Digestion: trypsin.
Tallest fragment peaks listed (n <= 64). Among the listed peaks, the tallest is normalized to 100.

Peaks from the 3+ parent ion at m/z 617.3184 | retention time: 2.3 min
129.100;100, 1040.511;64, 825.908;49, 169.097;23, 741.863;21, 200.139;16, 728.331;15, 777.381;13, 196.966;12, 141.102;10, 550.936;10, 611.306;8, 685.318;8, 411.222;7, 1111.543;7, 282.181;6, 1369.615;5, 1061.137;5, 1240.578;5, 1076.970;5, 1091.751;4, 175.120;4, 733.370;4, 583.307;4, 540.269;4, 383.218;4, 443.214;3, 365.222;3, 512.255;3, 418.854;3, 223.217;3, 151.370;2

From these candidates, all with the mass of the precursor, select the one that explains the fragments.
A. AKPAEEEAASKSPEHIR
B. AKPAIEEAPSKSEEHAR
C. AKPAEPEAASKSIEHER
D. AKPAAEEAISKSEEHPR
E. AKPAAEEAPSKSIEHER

B: AKPAIEEAPSKSEEHAR.

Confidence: 99%
Identified fragments: 141.102 internal-PA-CO, 169.097 internal-PA, 175.120 y1, 200.139 b2, 282.181 internal-PAI, 383.218 y3, 411.222 internal-PAIE, 443.214 internal-AIEE, 512.255 y4, 540.269 internal-PAIEE, 550.936 y15^3, 611.306 p-H2O^3, 685.318 y12^2, 728.331 y6, 741.863 y13^2, 777.381 y14^2, 825.908 y15^2, 1040.511 y9, 1111.543 y10, 1240.578 y11, 1369.615 y12